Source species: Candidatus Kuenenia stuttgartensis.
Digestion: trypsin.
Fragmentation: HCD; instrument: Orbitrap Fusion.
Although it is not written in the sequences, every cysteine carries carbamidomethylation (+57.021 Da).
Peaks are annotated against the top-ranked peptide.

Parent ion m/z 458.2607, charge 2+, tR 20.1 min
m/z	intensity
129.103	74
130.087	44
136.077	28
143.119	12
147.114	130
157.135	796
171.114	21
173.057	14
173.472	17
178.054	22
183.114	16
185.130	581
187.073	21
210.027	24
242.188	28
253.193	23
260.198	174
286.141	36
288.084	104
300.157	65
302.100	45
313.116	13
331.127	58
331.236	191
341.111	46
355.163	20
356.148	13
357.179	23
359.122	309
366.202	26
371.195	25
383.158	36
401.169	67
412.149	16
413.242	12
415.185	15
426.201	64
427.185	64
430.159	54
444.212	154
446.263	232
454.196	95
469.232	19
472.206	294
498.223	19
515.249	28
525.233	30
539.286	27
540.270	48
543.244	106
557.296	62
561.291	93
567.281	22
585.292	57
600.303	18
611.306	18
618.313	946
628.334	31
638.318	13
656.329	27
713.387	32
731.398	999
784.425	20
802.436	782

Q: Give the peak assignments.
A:
m/z 129.10: y1-18
m/z 130.09: y1-17
m/z 143.12: internal IG-28
m/z 147.11: y1
m/z 157.14: a2
m/z 171.11: internal IG
m/z 173.06: internal GD
m/z 185.13: b2
m/z 187.07: internal DA
m/z 242.19: y2-18
m/z 260.20: y2
m/z 286.14: internal IGD
m/z 288.08: internal GDD
m/z 300.16: internal DAL
m/z 302.10: internal DDA
m/z 331.24: y3
m/z 357.18: internal AIGD
m/z 359.12: internal GDDA
m/z 366.20: y7^2+
m/z 401.17: internal IGDD
m/z 415.19: internal DDAL
m/z 446.26: y4
m/z 557.30: a6
m/z 561.29: y5
m/z 567.28: b6-18
m/z 585.29: b6
m/z 600.30: y6-18
m/z 618.31: y6
m/z 628.33: a7
m/z 638.32: b7-18
m/z 656.33: b7
m/z 713.39: y7-18
m/z 731.40: y7
m/z 784.43: y8-18
m/z 802.44: y8

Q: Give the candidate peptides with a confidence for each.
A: IAIGDDALK (99%)

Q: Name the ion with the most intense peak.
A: m/z 731.398 represents y7, namely the last 7 residues (IGDDALK), charge 1+.

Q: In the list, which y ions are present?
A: y1, y2, y3, y4, y5, y6, y7 and y8.